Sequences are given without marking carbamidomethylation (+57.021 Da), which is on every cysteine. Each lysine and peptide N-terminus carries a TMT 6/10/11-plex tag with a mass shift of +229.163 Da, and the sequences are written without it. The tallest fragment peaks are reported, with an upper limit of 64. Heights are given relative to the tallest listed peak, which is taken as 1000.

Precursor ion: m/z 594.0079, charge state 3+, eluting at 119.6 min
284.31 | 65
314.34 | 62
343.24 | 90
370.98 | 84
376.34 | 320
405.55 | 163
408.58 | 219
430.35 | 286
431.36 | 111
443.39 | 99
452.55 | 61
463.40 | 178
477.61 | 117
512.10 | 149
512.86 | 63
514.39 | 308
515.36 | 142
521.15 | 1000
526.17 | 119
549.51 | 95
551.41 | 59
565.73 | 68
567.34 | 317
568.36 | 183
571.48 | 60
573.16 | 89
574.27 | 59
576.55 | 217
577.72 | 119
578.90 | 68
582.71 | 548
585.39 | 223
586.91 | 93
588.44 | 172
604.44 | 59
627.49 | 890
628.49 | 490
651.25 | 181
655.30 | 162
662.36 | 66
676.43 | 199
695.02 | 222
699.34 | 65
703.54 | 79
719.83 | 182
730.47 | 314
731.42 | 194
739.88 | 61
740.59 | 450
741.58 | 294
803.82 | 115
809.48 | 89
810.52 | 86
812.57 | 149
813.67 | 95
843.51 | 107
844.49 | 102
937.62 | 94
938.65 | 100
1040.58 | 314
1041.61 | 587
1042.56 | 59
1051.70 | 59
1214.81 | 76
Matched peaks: 284.31 is y5^2; 314.34 is b4^2; 343.24 is y3; 370.98 is b5^2; 430.35 is y4; 431.36 is y4 13C; 443.39 is b2; 514.39 is b3; 515.36 is b3 13C; 521.15 is y9^2; 526.17 is b8^2; 567.34 is y5; 588.44 is precursor-18^3; 627.49 is b4; 719.83 is b11^2; 730.47 is y6; 731.42 is y6 13C; 740.59 is b5; 803.82 is b13^2; 809.48 is b6; 843.51 is y7; 937.62 is b7; 1040.58 is y9
Best candidate: NVALLS(-18.01)QLYHSPAR
Certainty: probable, 85%
Theoretical neutral mass: 1778.9994 Da | Explained intensity: 47% | Bond coverage: 11 of 13 | Organism: Homo sapiens | Precursor neutral mass: 1779.002 Da

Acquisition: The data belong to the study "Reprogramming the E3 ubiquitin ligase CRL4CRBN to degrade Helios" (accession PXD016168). The sample was prepared from Homo sapiens. Recorded for this sample: run type: fraction series; strain: Jurkat; material: cells; health: T-cell acute lymphoblastic leukemia cell line; time: 4 hours; tmt channels: vehicle (DMSO) x3, ALV1 1 µM, ALV2 1 µM; fraction: 22. Digestion of the proteins employed trypsin. Tandem mass spectra were obtained on Orbitrap Fusion Lumos by means of CID fragmentation. Fragment m/z values are accurate only to about 0.5.